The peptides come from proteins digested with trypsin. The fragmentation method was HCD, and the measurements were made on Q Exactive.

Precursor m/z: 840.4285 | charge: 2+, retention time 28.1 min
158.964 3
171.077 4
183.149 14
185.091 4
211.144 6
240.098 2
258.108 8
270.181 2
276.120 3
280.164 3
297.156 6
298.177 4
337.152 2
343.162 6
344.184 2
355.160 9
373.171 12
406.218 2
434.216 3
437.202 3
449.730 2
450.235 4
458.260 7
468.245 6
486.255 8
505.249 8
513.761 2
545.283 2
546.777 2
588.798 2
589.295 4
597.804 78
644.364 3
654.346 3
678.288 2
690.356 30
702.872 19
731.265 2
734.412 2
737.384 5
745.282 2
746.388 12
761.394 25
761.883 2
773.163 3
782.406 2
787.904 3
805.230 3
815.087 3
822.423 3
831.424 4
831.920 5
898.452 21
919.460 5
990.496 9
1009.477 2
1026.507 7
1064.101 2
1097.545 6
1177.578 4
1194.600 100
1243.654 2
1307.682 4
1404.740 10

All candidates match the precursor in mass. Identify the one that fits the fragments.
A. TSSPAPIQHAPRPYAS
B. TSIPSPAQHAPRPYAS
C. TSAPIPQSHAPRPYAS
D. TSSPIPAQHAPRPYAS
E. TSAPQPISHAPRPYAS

Answer: D
Looking at matched b and y ions, we get 19 for A, 18 for B, 11 for C, 23 for D and 11 for E.

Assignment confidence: 99%
Fragment matches: 171.08 = b2-H2O, 183.15 = internal PI-CO, 185.09 = internal SP, 211.14 = internal PI, 258.11 = b3-H2O, 276.12 = b3, 280.16 = internal SPI-H2O, 297.16 = internal PAQ, 298.18 = internal SPI, 355.16 = b4-H2O, 373.17 = b4, 434.22 = internal PAQH, 437.20 = y4, 449.73 = y8^2+, 458.26 = a5, 468.25 = b5-H2O, 486.26 = b5, 505.25 = y9-NH3^2+, 513.76 = y9^2+, 588.80 = y11-H2O^2+, 589.30 = y11-NH3^2+, 597.80 = y11^2+, 654.35 = b7, 690.36 = y6, 702.87 = y13^2+, 737.38 = y14-H2O^2+, 746.39 = y14^2+, 761.39 = y7, 782.41 = b8, 787.90 = b15^2+, 831.42 = prec-H2O^2+, 831.92 = prec-NH3^2+, 898.45 = y8, 919.46 = b9, 990.50 = b10, 1009.48 = y9-NH3, 1026.51 = y9, 1097.55 = y10, 1177.58 = y11-NH3, 1194.60 = y11, 1243.65 = b12, 1307.68 = y12, 1404.74 = y13